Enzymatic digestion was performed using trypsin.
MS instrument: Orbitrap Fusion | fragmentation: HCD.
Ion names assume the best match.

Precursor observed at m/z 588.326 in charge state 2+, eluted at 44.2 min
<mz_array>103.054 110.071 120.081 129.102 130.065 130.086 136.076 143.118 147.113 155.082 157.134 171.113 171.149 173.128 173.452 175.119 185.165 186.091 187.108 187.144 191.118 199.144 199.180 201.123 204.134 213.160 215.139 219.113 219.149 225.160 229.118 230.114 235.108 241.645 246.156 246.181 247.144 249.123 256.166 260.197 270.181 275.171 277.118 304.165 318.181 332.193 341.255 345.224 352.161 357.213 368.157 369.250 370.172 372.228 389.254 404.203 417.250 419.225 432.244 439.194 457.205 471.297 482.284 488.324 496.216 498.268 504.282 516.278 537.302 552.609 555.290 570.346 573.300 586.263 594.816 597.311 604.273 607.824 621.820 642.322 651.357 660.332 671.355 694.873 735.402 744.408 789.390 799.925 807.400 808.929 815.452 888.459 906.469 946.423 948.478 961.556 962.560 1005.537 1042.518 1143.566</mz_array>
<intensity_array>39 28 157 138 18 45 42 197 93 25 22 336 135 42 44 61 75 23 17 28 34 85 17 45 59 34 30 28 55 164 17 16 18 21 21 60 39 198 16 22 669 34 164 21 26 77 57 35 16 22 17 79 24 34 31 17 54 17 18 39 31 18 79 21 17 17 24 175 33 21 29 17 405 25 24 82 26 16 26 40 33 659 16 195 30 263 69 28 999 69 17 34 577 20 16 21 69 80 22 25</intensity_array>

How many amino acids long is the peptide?
Peptide length = 13 residues.

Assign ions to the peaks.
y1 +K (147.113); y2 +G (204.134); y3 +A (275.171); y4 +G (332.193); y5 +S (419.225); y6 +P (516.278); y7 +G (573.300); y8 +S (660.332); y9 +F (807.400); y9++ (404.203); y10 +V (906.469); y11 +V (1005.537); b2 +GL (171.113); b3 +V (270.181); b4 +V (369.250); y1-H2O (129.102); y1-NH3 (130.086); y2-NH3 (187.108); y6-H2O (498.268); y7-H2O (555.290); y8-H2O (642.322); y9-H2O (789.390); y10-H2O (888.459); a2 (143.118); a4 (341.255); int(GP) (155.082); int(VV-CO) (171.149); int(LV-CO) (185.165); int(VV) (199.144); int(LV) (213.160); int(VF-CO) (219.149); int(FS) (235.108); int(VF) (247.144); int(PSGAG) (370.172); F immonium (120.081)

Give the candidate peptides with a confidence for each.
GLVVFSGPSGAGK (prob. 99%)